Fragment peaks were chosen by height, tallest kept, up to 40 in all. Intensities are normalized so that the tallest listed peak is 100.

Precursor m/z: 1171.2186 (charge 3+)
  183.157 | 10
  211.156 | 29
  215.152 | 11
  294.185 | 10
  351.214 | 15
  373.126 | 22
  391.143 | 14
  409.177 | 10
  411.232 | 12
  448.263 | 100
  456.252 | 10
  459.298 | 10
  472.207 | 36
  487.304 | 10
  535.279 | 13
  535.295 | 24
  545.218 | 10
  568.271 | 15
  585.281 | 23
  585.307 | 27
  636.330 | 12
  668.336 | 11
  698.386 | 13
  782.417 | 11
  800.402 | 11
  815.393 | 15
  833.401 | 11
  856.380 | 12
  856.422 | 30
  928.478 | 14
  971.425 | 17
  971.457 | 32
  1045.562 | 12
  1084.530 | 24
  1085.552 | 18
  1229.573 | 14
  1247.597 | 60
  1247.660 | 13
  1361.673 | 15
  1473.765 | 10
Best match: IEDNLITFVC[+57.0215]ETATSSC[+57.0215]PLIYLDGYTSPGFK (confidence 0.90)
Modifications: carbamidomethylation on C10 and carbamidomethylation on C17; Chemical formula: C157H239N35O52S2; Theoretical neutral mass: 3510.6575 Da; Cleavages seen: 12 of 30; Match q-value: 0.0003; Neutral mass: 3510.634 Da; Residues the ladder does not order: I1-N4, I6-V9, C10-P18, G24-Y25, P28-G29, F30-K31
Labelled peaks:
  183.157 | 10 "?"
  211.156 | 29 "?"
  215.152 | 11 "?"
  294.185 | 10 "y_2"
  351.214 | 15 "?"
  373.126 | 22 "?"
  391.143 | 14 "?"
  409.177 | 10 "internal GYTS"
  411.232 | 12 "?"
  448.263 | 100 "y_4"
  456.252 | 10 "?"
  459.298 | 10 "?"
  472.207 | 36 "b_4"
  487.304 | 10 "?"
  535.279 | 13 "?"
  535.295 | 24 "y_5"
  545.218 | 10 "?"
  568.271 | 15 "b_5-NH3"
  585.281 | 23 "b_5"
  585.307 | 27 "?"
  636.330 | 12 "y_6"
  668.336 | 11 "?"
  698.386 | 13 "?"
  782.417 | 11 "?"
  800.402 | 11 "?"
  815.393 | 15 "?"
  833.401 | 11 "?"
  856.380 | 12 "?"
  856.422 | 30 "y_8"
  928.478 | 14 "b_8-H2O"
  971.425 | 17 "?"
  971.457 | 32 "y_9"
  1045.562 | 12 "b_9"
  1084.530 | 24 "y_10"
  1085.552 | 18 "?"
  1229.573 | 14 "y_11-H2O"
  1247.597 | 60 "y_11"
  1247.660 | 13 "?"
  1361.673 | 15 "?"
  1473.765 | 10 "y_13"

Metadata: Source organism: Homo sapiens. Digested with trypsin. Data were collected on TripleTOF 5600.